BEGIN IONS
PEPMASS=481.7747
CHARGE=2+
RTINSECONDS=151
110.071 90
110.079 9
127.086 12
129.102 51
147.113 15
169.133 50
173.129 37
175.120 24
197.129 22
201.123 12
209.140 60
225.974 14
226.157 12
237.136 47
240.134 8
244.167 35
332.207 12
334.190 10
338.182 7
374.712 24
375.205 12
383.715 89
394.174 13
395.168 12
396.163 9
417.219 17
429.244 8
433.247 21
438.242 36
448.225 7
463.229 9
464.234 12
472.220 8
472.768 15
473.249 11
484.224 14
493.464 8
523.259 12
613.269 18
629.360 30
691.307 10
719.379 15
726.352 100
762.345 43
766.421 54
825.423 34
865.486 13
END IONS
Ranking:
1. PVHEQKPK (firm)
Chemical formula: C43H71N13O12; Calculated mass: 961.5345 Da; Mass error: +0.3 ppm; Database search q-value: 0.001; Order not shown by the fragments: Q5-K6
Matched peaks:
110.07: Imm-H
129.10: y1-H2O
147.11: y1
169.13: a2
197.13: b2
209.14: int(VH-CO)
226.16: y2-H2O
237.14: int(VH)
244.17: y2
334.19: b3
374.71: y6-H2O(2+)
375.21: y6-NH3(2+)
383.72: y6(2+)
395.17: int(HEQ)
433.25: y7(2+)
463.23: b4
472.77: p-H2O(2+)
523.26: int(HEQK)
629.36: y5
719.38: b6
766.42: y6
865.49: y7

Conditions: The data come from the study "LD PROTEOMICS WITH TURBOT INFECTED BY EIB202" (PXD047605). Organism(s): Scophthalmus maximus. Sample conditions: material: liver lipid droplets; time: 48 hours post-injection; treatment: PBS injection (control). The protease used was trypsin. For these measurements the instrument was Q Exactive HF and fragmentation was done by HCD.